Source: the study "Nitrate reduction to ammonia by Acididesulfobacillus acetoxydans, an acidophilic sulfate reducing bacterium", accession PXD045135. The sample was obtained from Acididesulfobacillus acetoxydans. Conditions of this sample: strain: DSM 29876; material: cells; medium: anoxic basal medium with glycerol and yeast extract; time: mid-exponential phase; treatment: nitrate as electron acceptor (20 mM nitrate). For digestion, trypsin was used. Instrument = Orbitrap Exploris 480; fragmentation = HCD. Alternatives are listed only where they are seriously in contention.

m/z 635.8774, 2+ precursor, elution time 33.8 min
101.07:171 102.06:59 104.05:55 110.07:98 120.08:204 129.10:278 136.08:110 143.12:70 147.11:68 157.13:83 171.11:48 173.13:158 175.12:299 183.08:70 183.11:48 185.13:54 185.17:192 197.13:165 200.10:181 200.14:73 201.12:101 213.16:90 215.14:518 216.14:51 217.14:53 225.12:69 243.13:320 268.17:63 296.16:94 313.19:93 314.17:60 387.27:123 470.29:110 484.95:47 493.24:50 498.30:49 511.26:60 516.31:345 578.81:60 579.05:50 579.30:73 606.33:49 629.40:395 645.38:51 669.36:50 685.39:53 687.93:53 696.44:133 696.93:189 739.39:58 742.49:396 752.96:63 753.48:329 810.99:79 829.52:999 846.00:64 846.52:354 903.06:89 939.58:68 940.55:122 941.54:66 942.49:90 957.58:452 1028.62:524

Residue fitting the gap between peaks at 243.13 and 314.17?
That is a gap of 71.04, so it matches alanine (A) (residue mass 71.04).

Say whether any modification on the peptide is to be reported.
Negative.

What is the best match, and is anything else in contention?
ELAQSLIEVIR
Confidence in the match: 99%

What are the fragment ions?
imm Q 101.07, a1 102.06, int LA-CO 157.13, int SL-CO 173.13, y1 175.12, int SL-H2O 183.11, int LA 185.13, int VI-CO 185.17, int AQ 200.10, int SL 201.12, int VI 213.16, a2 215.14, b2-H2O 225.12, b2 243.13, b3-H2O 296.16, int LAQ 313.19, b3 314.17, y3 387.27, y8-H2O 2+ 470.29, y4-H2O 498.30, y4 516.31, y5 629.40, y6 742.49, y7 829.52, y8-NH3 940.55, y8 957.58, y9 1028.62

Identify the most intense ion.
The m/z 829.52 peak is y7, meaning the last 7 residues (SLIEVIR), charge 1+.